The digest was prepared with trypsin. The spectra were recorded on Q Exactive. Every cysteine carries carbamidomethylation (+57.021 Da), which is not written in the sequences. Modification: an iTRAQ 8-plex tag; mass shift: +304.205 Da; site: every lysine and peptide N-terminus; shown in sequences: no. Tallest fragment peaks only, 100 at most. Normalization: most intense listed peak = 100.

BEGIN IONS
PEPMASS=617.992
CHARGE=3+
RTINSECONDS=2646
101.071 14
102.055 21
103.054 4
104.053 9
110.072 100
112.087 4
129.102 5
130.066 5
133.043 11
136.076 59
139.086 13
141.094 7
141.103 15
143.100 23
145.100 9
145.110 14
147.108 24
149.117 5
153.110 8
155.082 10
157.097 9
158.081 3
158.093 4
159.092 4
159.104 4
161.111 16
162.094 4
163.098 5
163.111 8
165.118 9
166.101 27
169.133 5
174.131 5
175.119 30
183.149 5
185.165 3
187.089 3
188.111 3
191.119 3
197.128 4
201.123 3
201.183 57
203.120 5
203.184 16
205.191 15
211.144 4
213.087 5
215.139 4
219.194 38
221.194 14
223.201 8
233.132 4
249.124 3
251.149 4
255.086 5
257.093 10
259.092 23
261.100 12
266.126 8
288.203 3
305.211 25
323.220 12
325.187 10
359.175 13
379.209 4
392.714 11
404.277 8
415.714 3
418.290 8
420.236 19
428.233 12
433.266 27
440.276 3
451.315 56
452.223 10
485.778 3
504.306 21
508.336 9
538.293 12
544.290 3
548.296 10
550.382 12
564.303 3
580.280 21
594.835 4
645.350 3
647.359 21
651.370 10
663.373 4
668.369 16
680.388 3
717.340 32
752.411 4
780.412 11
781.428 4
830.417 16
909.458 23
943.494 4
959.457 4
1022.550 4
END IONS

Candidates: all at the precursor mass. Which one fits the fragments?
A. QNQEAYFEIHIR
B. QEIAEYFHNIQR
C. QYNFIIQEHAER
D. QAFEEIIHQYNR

The peptide is QAFEEIIHQYNR (D).

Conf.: secure, 99%
What each peak is: 110.072 imm H | 136.076 imm Y | 717.340 y5 | 175.119 y1 | 433.266 b1 | 305.211 cleaved tag | 909.458 b5 | 102.055 imm E | 580.280 y4 | 504.306 b2 | 830.417 y6 | 101.071 imm Q | 359.175 y5^2 | 780.412 b4 | 452.223 y3 | 651.370 b3 | 379.209 internal IHQ | 158.093 y1-NH3 | 943.494 y7 | 112.087 imm R-NH3 | 1022.550 b6 | 415.714 y6^2